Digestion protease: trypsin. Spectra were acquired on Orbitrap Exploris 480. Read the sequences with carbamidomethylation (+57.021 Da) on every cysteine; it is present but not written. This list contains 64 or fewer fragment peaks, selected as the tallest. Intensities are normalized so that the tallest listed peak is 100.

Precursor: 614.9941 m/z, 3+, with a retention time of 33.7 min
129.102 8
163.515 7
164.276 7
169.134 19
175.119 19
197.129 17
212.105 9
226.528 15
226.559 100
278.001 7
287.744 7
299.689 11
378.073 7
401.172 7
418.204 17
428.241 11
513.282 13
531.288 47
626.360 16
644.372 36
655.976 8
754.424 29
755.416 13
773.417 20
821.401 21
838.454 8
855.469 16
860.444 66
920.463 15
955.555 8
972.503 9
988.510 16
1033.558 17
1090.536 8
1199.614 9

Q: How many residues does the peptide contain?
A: Peptide length = 15 residues.

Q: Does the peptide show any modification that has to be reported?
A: No modifications to list.

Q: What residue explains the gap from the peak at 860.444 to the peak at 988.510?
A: The two peaks differ by 128.066; this matches glutamine (Q), residue mass 128.059.

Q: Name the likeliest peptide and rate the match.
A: LNRELQTQSEIINER
Certainty: near certain, 99%
Also possible: nothing close

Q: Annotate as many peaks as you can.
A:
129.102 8 ?
163.515 7 ?
164.276 7 ?
169.134 19 ?
175.119 19 y1
197.129 17 ?
212.105 9 ?
226.528 15 ?
226.559 100 ?
278.001 7 ?
287.744 7 ?
299.689 11 ?
378.073 7 ?
401.172 7 y3-NH3
418.204 17 y3
428.241 11 b7++
513.282 13 b4
531.288 47 y4
626.360 16 b5
644.372 36 y5
655.976 8 ?
754.424 29 b6
755.416 13 y6-H2O
773.417 20 y6
821.401 21 ?
838.454 8 b7-NH3
855.469 16 b7
860.444 66 y7
920.463 15 ?
955.555 8 ?
972.503 9 ?
988.510 16 y8
1033.558 17 ?
1090.536 8 ?
1199.614 9 b10

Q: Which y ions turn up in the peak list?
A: y1, y3, y4, y5, y6, y7 and y8.

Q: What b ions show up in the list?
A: b4, b5, b6, b7 and b10.

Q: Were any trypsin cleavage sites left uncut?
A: 1 left uncut: after R3.